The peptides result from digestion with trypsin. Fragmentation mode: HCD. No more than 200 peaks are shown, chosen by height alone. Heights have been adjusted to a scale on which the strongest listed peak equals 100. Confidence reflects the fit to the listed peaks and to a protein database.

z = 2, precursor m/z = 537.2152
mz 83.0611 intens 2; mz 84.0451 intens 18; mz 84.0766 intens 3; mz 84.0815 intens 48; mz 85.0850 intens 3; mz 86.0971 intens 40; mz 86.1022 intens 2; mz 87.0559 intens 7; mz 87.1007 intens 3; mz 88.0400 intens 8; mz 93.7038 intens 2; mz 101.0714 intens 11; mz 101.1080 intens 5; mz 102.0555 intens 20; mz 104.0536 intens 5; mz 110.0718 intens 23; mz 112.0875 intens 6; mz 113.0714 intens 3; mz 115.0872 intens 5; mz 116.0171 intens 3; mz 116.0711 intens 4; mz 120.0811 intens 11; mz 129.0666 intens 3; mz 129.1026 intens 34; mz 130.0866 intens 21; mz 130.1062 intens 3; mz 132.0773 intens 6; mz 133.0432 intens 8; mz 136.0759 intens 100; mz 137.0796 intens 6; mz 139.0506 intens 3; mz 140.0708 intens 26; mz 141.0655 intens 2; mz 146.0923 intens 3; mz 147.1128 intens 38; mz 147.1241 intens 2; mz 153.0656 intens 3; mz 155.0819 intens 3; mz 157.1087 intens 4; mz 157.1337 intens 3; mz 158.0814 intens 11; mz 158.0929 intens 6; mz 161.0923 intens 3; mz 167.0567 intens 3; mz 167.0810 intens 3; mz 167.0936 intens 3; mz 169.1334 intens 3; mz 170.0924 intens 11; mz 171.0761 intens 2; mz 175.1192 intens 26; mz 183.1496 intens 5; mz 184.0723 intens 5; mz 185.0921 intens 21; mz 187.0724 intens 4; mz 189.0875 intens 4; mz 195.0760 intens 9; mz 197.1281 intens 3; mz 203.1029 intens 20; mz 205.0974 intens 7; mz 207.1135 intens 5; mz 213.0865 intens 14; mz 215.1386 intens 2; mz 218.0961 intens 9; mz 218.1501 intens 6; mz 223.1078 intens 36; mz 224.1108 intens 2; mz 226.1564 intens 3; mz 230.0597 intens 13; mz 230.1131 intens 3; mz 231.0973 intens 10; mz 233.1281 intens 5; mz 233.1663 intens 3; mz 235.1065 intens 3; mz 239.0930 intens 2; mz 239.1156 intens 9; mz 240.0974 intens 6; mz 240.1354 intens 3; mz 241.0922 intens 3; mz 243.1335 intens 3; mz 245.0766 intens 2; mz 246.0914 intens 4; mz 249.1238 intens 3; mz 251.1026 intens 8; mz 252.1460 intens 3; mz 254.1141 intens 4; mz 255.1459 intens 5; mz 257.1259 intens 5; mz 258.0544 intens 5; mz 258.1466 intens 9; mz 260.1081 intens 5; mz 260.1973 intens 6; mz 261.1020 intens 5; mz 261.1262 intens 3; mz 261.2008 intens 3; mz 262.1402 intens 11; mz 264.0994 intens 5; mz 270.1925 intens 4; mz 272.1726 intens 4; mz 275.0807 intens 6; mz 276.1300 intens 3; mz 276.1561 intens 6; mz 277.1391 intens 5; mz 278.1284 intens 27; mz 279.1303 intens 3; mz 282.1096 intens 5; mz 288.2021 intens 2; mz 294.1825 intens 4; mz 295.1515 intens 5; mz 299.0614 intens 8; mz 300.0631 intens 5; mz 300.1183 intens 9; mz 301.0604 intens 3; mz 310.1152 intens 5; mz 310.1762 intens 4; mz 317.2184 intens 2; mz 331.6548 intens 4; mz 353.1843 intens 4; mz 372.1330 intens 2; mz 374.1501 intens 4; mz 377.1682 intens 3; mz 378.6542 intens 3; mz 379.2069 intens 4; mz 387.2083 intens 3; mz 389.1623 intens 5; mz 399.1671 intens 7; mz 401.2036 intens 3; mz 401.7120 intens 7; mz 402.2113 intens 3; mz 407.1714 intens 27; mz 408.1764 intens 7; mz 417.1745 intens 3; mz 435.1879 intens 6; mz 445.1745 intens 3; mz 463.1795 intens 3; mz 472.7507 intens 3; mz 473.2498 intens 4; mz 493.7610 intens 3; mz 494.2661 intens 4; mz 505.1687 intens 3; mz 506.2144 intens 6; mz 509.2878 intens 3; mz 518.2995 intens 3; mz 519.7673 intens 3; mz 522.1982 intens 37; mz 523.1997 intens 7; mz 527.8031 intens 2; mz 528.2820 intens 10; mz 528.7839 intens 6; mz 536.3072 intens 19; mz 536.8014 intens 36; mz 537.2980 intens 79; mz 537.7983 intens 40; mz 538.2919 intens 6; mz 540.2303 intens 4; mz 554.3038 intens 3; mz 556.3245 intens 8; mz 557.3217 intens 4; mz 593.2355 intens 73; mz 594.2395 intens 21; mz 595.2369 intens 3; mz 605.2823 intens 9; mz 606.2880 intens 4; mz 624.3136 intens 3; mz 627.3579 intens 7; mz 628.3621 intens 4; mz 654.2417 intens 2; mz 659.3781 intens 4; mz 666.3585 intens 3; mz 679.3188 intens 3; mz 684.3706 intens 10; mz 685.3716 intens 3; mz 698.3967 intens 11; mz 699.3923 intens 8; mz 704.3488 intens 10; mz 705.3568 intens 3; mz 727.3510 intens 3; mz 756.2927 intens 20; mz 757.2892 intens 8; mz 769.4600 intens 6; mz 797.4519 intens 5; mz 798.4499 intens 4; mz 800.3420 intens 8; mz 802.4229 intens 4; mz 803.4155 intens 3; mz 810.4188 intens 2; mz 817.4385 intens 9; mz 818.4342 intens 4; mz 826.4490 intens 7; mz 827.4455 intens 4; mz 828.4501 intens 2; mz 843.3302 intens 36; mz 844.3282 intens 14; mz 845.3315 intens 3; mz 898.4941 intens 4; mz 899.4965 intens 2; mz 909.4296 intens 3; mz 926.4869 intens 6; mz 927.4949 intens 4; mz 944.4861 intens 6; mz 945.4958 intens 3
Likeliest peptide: ETSYADECR
Confidence in the match: 0.99
Modifications: none; Molecular formula: C42H64N12O19S; Mass error: +2.5 ppm; Matched intensity: 32%; Bonds covered: 7 of 8; Order taken from the database: E1-T2
Interpreted peaks: 136.0759 [imm. Y], 593.2355 [y5+], 522.1982 [y4+], 843.3302 [y7+], 407.1714 [y3+], 278.1284 [y2+], 175.1192 [y1+], 594.2395 [y5+ 13C], 102.0555 [a1+], 756.2927 [y6+], 203.1029 [a2+], 84.0451 [imm. E-H2O], 844.3282 [y7+ 13C], 213.0865 [b2-H2O+], 231.0973 [b2+], 300.1183 [b3-H2O+], 757.2892 [y6+ 13C], 88.0400 [imm. D], 523.1997 [y4+ 13C], 408.1764 [y3+ 13C], 112.0875 [imm. R-NH3], 137.0796 [imm. Y 13C], 158.0929 [y1-NH3+], 261.1020 [y2-NH3+], 389.1623 [y3-H2O+], 157.1087 [y1-H2O+], 845.3315 [y7+ 13C2], 279.1303 [y2+ 13C], 505.1687 [y4-NH3+], 463.1795 [b4-H2O+], 378.6542 [y6++]